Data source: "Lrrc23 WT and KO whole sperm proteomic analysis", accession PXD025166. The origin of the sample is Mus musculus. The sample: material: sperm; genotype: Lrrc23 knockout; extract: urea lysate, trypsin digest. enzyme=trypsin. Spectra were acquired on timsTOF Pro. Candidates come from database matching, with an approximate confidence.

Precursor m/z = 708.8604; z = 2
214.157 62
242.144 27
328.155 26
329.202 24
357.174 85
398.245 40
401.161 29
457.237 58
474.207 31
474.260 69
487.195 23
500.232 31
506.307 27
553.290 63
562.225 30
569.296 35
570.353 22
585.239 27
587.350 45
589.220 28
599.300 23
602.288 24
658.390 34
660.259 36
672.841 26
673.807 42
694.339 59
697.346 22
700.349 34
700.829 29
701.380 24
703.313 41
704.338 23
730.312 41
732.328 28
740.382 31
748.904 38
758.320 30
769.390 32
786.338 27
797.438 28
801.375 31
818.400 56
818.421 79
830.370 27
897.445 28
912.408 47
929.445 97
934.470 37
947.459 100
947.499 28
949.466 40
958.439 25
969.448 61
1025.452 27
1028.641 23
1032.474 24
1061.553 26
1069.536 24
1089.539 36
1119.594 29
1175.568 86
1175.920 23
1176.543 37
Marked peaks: 947.459 = y(8), 929.445 = y(8)-18, 1175.568 = y(10), 357.174 = b(3), 818.421 = y(7), 474.260 = y(4), 214.157 = a(2), 457.237 = y(4)-17, 587.350 = y(5), 658.390 = y(6), 700.349 = precursor-17(2+), 830.370 = b(7), 599.300 = b(5)
Assignment: (+57.02)-LADLEC(+57.02)ALQQAK
Chance of being right: 65%
Next best: none